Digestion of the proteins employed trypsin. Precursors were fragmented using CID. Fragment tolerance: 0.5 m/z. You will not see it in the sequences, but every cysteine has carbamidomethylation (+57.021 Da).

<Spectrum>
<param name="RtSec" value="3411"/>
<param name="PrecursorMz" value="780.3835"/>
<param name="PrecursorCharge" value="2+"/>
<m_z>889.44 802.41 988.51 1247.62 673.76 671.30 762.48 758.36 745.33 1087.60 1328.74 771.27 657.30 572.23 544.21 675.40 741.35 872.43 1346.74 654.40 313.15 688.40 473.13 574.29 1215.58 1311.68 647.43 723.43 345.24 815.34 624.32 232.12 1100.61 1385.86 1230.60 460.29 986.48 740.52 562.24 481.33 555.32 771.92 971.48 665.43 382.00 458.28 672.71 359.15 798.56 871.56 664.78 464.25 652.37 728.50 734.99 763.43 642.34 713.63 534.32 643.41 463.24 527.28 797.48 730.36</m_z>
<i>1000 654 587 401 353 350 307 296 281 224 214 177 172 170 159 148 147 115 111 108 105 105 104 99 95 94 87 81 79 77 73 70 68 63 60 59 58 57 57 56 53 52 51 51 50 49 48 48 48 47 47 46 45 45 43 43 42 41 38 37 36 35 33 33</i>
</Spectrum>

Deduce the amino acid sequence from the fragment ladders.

A precursor at m/z 780.3835 with charge 2+ means a neutral mass of 1558.752 Da.

Here is the y series, read from the C-terminus and starting from water plus a proton (19.018):
y2 232.12: +213.10 = perhaps G + R, or N + V (order unknown)
y3 345.24: +113.12 = L/I
y4 460.29: +115.05 = D
y5 574.29: +114.00 = N
y6 688.40: +114.11 = N
y7 745.33: +56.93 = G
y8 802.41: +57.08 = G
y9 889.44: +87.03 = S
y10 988.51: +99.07 = V
y11 1087.60: +99.09 = V
y12 1247.62: +160.02 = C(+57.02)
y13 1346.74: +99.12 = V
Final y -> MH+: 213.02 = perhaps G + R, or N + V (order unknown)

Take a proton (1.007) as the start and read the b series from the N-terminus:
b? 313.15: +312.14 = tentatively R + R
b? 473.13: +159.98 = C(+57.02)
b? 572.23: +99.10 = V
b? 671.30: +99.07 = V
b? 758.36: +87.06 = S
b? 815.34: +56.98 = G
b? 872.43: +57.09 = G
b? 986.48: +114.05 = N
b? 1100.61: +114.13 = N
b? 1215.58: +114.97 = D
b? 1328.74: +113.16 = L/I
Interval from the last b ion to the full peptide (MH+ less H2O): 213.01 = perhaps G + R, or N + V (order unknown)

Combined: [gap 213.02]VCVVSGGNNDL[gap 213.10]. These steps give only the mass of each gap. L is written for L/I.

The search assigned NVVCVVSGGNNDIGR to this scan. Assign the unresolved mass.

The gap of 213.02 is NV, calculated 213.111.
The gap of 213.10 is GR, calculated 213.123.
Whole peptide: calculated 1558.752 Da, measured 1558.752.

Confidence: almost certain, 99%
Fragment matches: 232.12 [y2], 345.24 [y3], 460.29 [y4], 574.29 [y5], 688.40 [y6], 745.33 [y7], 802.41 [y8], 889.44 [y9], 988.51 [y10], 1087.60 [y11], 1247.62 [y12], 624.32 [y12++], 1346.74 [y13], 673.76 [y13++], 723.43 [y14++], 313.15 [b3], 473.13 [b4], 572.23 [b5], 671.30 [b6], 758.36 [b7], 815.34 [b8], 872.43 [b9], 986.48 [b10], 1100.61 [b11], 1215.58 [b12], 1328.74 [b13], 871.56 [y9-H2O], 971.48 [y10-NH3], 1230.60 [y12-NH3], 555.32 [b5-NH3], 654.40 [b6-NH3], 740.52 [b7-H2O], 741.35 [b7-NH3], 797.48 [b8-H2O], 798.56 [b8-NH3], 1311.68 [b13-NH3], 730.36 [a7], 544.21 [y11++ or a5], 771.27 [prec-H2O++]